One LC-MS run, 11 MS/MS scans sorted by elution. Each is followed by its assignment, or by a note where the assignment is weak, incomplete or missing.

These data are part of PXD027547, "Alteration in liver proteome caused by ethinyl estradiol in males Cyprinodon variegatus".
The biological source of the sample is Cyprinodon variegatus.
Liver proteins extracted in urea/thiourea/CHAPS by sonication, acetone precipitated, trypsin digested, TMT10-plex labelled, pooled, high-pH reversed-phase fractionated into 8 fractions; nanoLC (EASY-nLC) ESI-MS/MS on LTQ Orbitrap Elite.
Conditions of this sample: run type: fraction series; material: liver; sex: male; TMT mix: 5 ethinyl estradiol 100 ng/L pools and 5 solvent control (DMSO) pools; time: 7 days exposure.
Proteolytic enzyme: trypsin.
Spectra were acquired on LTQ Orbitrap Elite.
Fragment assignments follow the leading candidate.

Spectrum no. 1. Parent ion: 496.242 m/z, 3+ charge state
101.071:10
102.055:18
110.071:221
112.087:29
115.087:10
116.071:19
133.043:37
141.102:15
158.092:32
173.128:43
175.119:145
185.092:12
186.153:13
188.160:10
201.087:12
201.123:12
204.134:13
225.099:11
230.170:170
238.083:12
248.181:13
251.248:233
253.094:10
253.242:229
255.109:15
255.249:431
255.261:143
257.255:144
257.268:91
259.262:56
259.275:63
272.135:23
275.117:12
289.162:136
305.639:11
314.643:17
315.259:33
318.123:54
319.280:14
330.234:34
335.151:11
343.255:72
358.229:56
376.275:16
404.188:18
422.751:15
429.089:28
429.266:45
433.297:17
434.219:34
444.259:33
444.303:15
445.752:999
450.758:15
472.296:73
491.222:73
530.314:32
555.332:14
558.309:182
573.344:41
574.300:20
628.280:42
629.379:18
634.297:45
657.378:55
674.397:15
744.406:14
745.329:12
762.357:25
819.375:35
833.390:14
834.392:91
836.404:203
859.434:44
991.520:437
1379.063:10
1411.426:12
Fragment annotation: {"102.06": "immonium E", "110.07": "immonium H", "112.09": "immonium R-NH3", "158.09": "y1-NH3", "175.12": "y1", "230.17": "intact tag", "272.14": "y2-NH3", "289.16": "y2", "305.64": "y5-H2O++", "314.64": "y5++", "315.26": "a1", "343.26": "b1", "404.19": "y3", "444.30": "a2", "472.30": "b2", "491.22": "y4", "555.33": "b3-H2O", "573.34": "b3", "628.28": "y5", "744.41": "b5", "859.43": "b6"}
Plausible peptides:
  (+229.16)-IETNGDHSDNR (confidence 99%)
PTMs: a TMT 6/10/11-plex tag on the N-terminus
Calculated mass: 1485.7011 Da
Explained intensity: 23%
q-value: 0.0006

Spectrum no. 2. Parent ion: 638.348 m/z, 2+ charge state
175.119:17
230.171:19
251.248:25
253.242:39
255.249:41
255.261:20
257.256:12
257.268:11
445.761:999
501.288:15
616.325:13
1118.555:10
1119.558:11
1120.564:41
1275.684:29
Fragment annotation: {"175.12": "y1", "230.17": "intact tag", "501.29": "b3", "1275.68": "p"}
Plausible peptides:
  (+229.16)-EAAVSQGTQR (confidence 60%)
  something unlisted (confidence 40%)

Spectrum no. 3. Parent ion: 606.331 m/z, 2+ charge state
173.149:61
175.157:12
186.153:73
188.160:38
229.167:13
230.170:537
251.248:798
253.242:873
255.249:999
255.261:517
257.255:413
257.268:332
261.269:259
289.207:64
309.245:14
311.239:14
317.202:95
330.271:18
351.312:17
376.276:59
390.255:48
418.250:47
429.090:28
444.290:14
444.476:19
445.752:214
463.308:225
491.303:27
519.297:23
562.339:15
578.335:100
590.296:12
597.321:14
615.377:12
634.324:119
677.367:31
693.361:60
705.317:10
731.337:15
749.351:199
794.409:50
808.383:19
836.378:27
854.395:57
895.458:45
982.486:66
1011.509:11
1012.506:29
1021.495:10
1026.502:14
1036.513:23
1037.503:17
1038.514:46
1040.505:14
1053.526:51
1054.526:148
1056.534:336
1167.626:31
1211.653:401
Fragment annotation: {"230.17": "intact tag", "289.21": "a1", "317.20": "b1", "376.28": "y1", "390.26": "a2", "418.25": "b2", "463.31": "y2", "491.30": "a3", "519.30": "b3", "578.34": "y3", "597.32": "p-H2O++", "634.32": "b4", "693.36": "y4", "731.34": "b5-H2O", "749.35": "b5", "794.41": "y5", "808.38": "a6", "836.38": "b6", "895.46": "y6", "1211.65": "p"}
Plausible peptides:
  (+229.16)-STTDDSK(+229.16) (confidence 99%)
PTMs: a TMT 6/10/11-plex tag on the N-terminus and a TMT 6/10/11-plex tag on K7
Calculated mass: 1210.6447 Da
Explained intensity: 28%
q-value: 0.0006

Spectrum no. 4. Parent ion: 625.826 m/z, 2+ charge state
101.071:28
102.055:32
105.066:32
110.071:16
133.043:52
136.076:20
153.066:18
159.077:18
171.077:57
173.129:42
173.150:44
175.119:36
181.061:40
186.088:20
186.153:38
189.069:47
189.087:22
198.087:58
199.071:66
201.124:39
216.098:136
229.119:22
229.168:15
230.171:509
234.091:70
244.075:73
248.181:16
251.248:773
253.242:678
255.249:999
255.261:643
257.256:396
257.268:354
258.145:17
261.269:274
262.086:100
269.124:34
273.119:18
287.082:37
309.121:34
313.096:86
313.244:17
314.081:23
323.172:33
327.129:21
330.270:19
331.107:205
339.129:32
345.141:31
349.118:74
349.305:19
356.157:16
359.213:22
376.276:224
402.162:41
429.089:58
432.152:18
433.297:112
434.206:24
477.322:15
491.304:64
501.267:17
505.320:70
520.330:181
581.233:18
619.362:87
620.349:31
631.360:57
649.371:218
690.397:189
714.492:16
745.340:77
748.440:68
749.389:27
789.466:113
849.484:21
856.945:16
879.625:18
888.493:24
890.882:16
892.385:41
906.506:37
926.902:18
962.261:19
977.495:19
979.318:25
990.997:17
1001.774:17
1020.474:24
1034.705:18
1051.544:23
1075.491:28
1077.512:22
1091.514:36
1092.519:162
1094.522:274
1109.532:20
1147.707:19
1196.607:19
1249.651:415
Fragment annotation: {"101.07": "immonium Q", "102.06": "a1", "189.09": "a2", "199.07": "b2-H2O", "230.17": "intact tag", "327.13": "b3-H2O", "345.14": "b3", "376.28": "y1", "402.16": "b4", "433.30": "y2", "520.33": "y3", "631.36": "y4-H2O", "649.37": "y4", "748.44": "y5", "849.48": "y6", "888.49": "y7-H2O", "906.51": "y7"}
Plausible peptides:
  (+42.01)-SSQGTVESGK(+229.16) (confidence 90%)
PTMs: acetylation on the N-terminus and a TMT 6/10/11-plex tag on K10
Calculated mass: 1249.6353 Da
Explained intensity: 18%
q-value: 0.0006

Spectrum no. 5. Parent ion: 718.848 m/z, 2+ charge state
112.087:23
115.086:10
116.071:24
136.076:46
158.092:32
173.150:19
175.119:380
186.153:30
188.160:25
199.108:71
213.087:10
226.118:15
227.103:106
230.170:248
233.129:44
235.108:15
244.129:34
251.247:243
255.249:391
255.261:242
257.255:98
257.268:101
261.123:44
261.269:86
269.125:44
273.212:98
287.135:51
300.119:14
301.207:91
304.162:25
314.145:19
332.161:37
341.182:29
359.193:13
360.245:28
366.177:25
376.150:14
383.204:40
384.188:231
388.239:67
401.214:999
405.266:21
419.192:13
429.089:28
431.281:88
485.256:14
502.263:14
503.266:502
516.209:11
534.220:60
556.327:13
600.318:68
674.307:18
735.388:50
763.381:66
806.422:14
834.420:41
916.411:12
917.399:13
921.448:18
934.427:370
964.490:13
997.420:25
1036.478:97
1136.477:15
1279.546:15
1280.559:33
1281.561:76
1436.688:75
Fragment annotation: {"112.09": "immonium R-NH3", "136.08": "immonium Y", "158.09": "y1-NH3", "175.12": "y1", "199.11": "internal PE-CO", "213.09": "internal DP", "227.10": "internal PE", "230.17": "intact tag", "233.13": "internal PY-CO", "235.11": "internal YA", "261.12": "internal PY", "273.21": "a1", "287.14": "y2-NH3", "300.12": "internal SDP", "301.21": "b1", "304.16": "y2", "332.16": "internal PYA", "360.25": "a2", "376.15": "internal DPY", "383.20": "y3-H2O", "384.19": "y3-NH3", "388.24": "b2", "401.21": "y3", "419.19": "y7++", "485.26": "b3-H2O", "503.27": "b3", "534.22": "internal PYASD", "600.32": "b4", "674.31": "y6", "735.39": "a5", "763.38": "b5", "806.42": "a6", "834.42": "b6", "916.41": "y8-H2O", "917.40": "y8-NH3", "921.45": "b7", "934.43": "y8", "1036.48": "b8", "1136.48": "y10", "1436.69": "p"}
Plausible peptides:
  (+229.16)-ASDPYASDPER (confidence 99%)
PTMs: a TMT 6/10/11-plex tag on the N-terminus
Calculated mass: 1435.6782 Da
Explained intensity: 70%
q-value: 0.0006

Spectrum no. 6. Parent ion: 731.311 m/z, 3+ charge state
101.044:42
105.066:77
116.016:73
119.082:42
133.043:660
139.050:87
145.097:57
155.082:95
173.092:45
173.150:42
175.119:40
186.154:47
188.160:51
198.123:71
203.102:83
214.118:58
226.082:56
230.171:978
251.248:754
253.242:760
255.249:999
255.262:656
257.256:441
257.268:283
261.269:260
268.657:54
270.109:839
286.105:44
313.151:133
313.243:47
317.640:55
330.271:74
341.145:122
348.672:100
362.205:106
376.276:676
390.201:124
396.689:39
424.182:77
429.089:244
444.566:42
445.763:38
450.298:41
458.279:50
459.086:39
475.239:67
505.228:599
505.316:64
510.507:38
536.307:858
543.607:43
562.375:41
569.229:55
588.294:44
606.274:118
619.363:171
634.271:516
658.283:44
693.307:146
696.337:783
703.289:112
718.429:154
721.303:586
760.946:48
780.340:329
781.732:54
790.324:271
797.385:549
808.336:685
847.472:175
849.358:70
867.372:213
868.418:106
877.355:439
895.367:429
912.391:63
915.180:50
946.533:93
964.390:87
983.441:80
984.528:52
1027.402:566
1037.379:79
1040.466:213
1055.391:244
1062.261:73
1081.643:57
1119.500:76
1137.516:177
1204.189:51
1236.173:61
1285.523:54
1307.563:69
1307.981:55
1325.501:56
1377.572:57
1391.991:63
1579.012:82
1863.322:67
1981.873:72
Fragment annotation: {"133.04": "immonium C(cam)", "230.17": "intact tag", "268.66": "y2++", "270.11": "internal PGD", "341.15": "internal PGDA", "348.67": "y3++", "362.21": "a1", "376.28": "y1", "390.20": "b1", "505.23": "b2", "536.31": "y2", "606.27": "a3", "634.27": "b3", "693.31": "a4", "696.34": "y3", "703.29": "b4-H2O", "721.30": "b4", "780.34": "a5", "790.32": "b5-H2O", "797.39": "y4", "808.34": "b5", "867.37": "a6", "868.42": "y5", "877.36": "b6-H2O", "895.37": "b6", "983.44": "y6", "1027.40": "a7", "1037.38": "b7-H2O", "1040.47": "y7", "1055.39": "b7", "1137.52": "y8"}
Plausible peptides:
  (+229.16)-C(+57.02)DESSSC(+57.02)PGDATC(+57.02)C(+57.02)K(+229.16) (confidence 99%)
PTMs: a TMT 6/10/11-plex tag on the N-terminus, carbamidomethylation on C1, carbamidomethylation on C7, carbamidomethylation on C13, carbamidomethylation on C14 and a TMT 6/10/11-plex tag on K15
Calculated mass: 2190.9056 Da
Explained intensity: 58%
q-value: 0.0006

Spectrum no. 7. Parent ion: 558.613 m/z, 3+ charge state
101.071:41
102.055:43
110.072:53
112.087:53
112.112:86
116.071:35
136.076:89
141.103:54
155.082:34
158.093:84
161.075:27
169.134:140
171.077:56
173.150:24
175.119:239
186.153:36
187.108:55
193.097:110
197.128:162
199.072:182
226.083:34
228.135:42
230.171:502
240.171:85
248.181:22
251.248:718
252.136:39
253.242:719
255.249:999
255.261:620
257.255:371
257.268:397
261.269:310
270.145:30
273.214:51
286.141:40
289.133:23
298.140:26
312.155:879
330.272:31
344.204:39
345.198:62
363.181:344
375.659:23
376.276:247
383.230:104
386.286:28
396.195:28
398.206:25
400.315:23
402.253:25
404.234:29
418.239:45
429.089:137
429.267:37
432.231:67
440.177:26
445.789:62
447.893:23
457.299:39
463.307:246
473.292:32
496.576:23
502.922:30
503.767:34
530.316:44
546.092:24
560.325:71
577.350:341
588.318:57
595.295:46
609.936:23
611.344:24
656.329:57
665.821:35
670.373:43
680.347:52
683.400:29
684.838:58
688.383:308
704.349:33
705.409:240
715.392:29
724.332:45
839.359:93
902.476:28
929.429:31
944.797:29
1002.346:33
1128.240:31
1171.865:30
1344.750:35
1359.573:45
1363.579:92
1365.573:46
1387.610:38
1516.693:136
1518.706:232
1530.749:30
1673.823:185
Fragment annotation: {"102.06": "immonium E", "112.09": "immonium R-NH3", "136.08": "immonium Y", "158.09": "y1-NH3", "175.12": "y1", "230.17": "intact tag", "289.13": "y2-NH3", "345.20": "b1", "363.18": "y3", "404.23": "a2", "418.24": "y5++", "432.23": "b2", "595.30": "b3", "656.33": "b7++", "684.84": "b8++", "724.33": "b4", "839.36": "b5", "1673.82": "p"}
Plausible peptides:
  (+229.16)-DSYEDK(+229.16)DGMR (confidence 90%)
PTMs: a TMT 6/10/11-plex tag on the N-terminus and a TMT 6/10/11-plex tag on K6
Calculated mass: 1672.8132 Da
Explained intensity: 17%
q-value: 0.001

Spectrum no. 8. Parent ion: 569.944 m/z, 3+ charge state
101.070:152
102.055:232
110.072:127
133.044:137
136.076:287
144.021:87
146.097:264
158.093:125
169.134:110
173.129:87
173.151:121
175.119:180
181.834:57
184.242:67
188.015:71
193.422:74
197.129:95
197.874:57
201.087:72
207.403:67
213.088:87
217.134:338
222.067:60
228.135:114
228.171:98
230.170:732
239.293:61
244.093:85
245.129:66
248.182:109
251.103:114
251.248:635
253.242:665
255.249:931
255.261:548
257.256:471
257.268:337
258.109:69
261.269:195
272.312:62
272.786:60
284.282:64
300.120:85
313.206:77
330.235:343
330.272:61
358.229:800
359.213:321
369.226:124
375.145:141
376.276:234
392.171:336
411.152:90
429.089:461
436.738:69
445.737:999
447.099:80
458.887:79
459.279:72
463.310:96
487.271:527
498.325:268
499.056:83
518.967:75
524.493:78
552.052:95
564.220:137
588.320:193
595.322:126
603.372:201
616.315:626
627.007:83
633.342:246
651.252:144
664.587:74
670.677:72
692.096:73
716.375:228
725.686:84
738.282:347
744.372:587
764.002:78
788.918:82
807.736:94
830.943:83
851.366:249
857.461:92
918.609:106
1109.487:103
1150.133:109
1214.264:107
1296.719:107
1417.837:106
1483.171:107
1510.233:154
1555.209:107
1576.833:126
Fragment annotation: {"101.07": "immonium Q", "102.06": "immonium E", "133.04": "immonium C(cam)", "158.09": "y1-NH3", "175.12": "y1", "230.17": "intact tag", "359.21": "b1", "375.15": "y3-NH3", "392.17": "y3", "459.28": "a2", "487.27": "b2", "564.22": "y5", "588.32": "a3", "616.32": "b3", "651.25": "y6", "716.38": "a4", "738.28": "y7", "744.37": "b4", "851.37": "y8", "857.46": "b5"}
Plausible peptides:
  (+229.16)-EQEQILSSGDC(+57.02)GR (confidence 99%)
PTMs: a TMT 6/10/11-plex tag on the N-terminus and carbamidomethylation on C11
Calculated mass: 1706.8097 Da
Explained intensity: 29%
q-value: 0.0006

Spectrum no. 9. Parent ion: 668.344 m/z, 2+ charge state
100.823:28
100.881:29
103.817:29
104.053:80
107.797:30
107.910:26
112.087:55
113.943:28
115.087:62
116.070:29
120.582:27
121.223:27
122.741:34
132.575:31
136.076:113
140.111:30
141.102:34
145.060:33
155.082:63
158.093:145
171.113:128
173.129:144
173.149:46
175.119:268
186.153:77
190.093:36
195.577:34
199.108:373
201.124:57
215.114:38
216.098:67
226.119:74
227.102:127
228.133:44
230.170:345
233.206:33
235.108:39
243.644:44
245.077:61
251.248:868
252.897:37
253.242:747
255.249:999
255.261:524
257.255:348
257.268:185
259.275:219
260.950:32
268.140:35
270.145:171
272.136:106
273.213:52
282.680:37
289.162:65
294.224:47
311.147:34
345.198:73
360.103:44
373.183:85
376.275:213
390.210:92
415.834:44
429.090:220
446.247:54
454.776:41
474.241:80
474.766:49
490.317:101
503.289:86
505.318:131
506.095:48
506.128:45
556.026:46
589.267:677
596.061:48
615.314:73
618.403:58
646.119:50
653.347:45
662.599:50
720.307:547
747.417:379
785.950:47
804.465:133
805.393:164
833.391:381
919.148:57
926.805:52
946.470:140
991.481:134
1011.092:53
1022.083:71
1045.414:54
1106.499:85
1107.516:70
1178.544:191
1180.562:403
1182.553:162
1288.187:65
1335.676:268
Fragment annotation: {"104.05": "immonium M", "112.09": "immonium R-NH3", "158.09": "y1-NH3", "175.12": "y1", "215.11": "y2-NH3", "216.10": "internal TGG", "230.17": "intact tag", "272.14": "y3-NH3", "289.16": "y3", "345.20": "b1", "373.18": "y4-NH3", "390.21": "y4", "446.25": "a2", "474.24": "b2", "503.29": "y5", "589.27": "b3", "720.31": "b4", "747.42": "y7", "805.39": "a5", "833.39": "b5", "946.47": "b6", "991.48": "y9", "1335.68": "p"}
Plausible peptides:
  (+229.16)-DEDMLITGGR (confidence 99%)
PTMs: a TMT 6/10/11-plex tag on the N-terminus
Calculated mass: 1334.6703 Da
Explained intensity: 32%
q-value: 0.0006

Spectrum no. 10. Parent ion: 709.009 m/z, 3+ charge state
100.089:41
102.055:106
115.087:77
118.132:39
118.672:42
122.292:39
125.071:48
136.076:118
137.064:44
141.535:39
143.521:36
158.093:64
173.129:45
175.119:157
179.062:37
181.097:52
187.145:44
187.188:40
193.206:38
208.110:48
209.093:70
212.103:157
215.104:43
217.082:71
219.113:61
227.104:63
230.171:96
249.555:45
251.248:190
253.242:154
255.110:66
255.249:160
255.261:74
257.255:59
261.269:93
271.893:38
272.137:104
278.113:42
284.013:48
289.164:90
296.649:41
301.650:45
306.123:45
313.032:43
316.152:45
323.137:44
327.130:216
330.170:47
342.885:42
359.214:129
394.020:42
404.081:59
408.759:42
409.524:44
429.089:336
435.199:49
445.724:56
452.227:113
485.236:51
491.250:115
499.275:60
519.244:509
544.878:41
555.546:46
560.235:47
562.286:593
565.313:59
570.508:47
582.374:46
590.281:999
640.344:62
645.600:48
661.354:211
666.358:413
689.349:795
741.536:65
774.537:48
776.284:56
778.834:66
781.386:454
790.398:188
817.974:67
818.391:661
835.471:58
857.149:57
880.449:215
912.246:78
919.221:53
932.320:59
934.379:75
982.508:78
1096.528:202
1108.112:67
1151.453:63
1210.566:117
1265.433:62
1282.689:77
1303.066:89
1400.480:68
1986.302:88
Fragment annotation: {"102.06": "immonium E", "136.08": "immonium Y", "158.09": "y1-NH3", "175.12": "y1", "209.09": "internal EP-H2O", "212.10": "internal PN", "215.10": "internal VD", "217.08": "internal DT", "227.10": "internal EP", "230.17": "intact tag", "272.14": "y2-NH3", "278.11": "internal YN", "289.16": "y2", "316.15": "internal DTV", "327.13": "internal PND", "359.21": "b1", "435.20": "y3-NH3", "452.23": "y3", "491.25": "y8++", "519.24": "b2", "562.29": "a3", "565.31": "y4", "590.28": "b3", "661.35": "a4", "666.36": "y5", "689.35": "b4", "781.39": "y6", "790.40": "a5", "818.39": "b5", "880.45": "y7", "1096.53": "y9", "1210.57": "y10"}
Plausible peptides:
  (+229.16)-EC(+57.02)AVEPNDTVDTLYNR (confidence 99%)
PTMs: a TMT 6/10/11-plex tag on the N-terminus and carbamidomethylation on C2
Calculated mass: 2123.9996 Da
Explained intensity: 63%
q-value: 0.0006

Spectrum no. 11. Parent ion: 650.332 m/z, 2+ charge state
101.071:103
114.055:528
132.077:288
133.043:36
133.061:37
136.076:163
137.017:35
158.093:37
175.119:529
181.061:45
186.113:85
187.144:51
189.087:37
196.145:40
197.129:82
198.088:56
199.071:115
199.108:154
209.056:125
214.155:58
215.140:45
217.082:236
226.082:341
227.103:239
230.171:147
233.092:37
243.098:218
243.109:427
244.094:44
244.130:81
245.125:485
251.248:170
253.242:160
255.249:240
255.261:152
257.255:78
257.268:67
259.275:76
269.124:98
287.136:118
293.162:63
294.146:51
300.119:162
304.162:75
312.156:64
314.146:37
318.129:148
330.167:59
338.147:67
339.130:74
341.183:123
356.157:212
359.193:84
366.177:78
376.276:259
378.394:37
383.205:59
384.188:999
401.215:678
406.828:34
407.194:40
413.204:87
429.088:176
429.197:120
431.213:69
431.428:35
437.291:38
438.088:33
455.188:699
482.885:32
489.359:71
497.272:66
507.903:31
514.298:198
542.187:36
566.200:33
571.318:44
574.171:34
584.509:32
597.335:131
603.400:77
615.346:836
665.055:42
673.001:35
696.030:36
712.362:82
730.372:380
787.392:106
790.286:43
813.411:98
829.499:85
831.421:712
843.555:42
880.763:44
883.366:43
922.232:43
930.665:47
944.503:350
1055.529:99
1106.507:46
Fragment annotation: {"101.07": "immonium Q", "114.06": "b1", "158.09": "y1-NH3", "175.12": "y1", "187.14": "internal LT-CO", "189.09": "internal TD-CO", "197.13": "internal LT-H2O", "199.07": "internal TD-H2O", "199.11": "internal PE-CO", "215.14": "internal LT", "217.08": "internal TD", "227.10": "internal PE", "243.11": "internal NQ", "287.14": "y2-NH3", "300.12": "internal TDT-H2O", "304.16": "y2", "312.16": "internal LTD-H2O", "318.13": "internal TDT", "330.17": "internal LTD", "338.15": "b3-H2O", "339.13": "b3-NH3", "356.16": "b3", "383.21": "y3-H2O", "384.19": "y3-NH3", "401.22": "y3", "431.21": "internal LTDT", "497.27": "y4-NH3", "514.30": "y4", "597.34": "y5-H2O", "615.35": "y5", "712.36": "y6-H2O", "730.37": "y6", "813.41": "y7-H2O", "831.42": "y7", "944.50": "y8", "1055.53": "y9-NH3"}
Plausible peptides:
  (+42.01)-ANQLTDTLPER (confidence 99%)
PTMs: acetylation on the N-terminus
Calculated mass: 1298.6466 Da
Explained intensity: 57%
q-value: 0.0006